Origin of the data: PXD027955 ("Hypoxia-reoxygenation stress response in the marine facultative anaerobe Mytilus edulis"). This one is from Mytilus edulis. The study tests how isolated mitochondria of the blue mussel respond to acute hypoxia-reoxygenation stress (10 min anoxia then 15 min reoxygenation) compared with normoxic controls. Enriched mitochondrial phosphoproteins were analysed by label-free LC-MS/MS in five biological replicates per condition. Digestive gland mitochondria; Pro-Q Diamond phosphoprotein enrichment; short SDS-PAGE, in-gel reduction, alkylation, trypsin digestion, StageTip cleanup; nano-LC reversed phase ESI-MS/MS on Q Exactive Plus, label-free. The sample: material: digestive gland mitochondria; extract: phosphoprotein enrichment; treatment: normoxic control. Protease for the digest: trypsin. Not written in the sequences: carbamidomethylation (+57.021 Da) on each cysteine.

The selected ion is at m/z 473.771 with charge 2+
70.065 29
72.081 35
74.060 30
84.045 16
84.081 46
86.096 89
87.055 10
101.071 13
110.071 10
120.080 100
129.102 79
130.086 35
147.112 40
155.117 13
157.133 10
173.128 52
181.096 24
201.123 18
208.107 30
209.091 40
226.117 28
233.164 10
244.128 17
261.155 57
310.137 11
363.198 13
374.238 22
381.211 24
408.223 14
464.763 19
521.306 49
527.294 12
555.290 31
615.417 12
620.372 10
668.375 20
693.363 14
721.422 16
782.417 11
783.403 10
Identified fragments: 70.07 = Imm-P, 72.08 = Imm-V, 74.06 = Imm-T, 84.05 = Imm-Q-NH3, 84.08 = Imm-K-NH3, 86.10 = Imm-L/I, 87.06 = Imm-N, 101.07 = a1+, 120.08 = Imm-F, 129.10 = y1-H2O+, 130.09 = y1-NH3+, 147.11 = y1+, 173.13 = TV-CO internal, 201.12 = TV internal, 208.11 = b2-H2O+, 209.09 = b2-NH3+, 226.12 = b2+, 244.13 = y2-NH3+, 261.16 = y2+, 310.14 = b3-NH3+, 374.24 = y3+, 408.22 = b4-H2O+, 464.76 = parent-H2O++, 521.31 = y4+, 555.29 = b5-H2O+, 620.37 = y5+, 668.38 = b6-H2O+, 721.42 = y6+, 782.42 = b7-H2O+, 783.40 = b7-NH3+
Top candidate: QPTVFLNK
Assignment confidence: 0.99
Alternatives: none found
Elemental formula: C44H71N11O12
Intensity explained: 87%
Protein match: Small ribosomal subunit protein uS17 (MEDL_13170, A0A8S3QVD1)
Residues: 12-19
Taxon: Mytilus edulis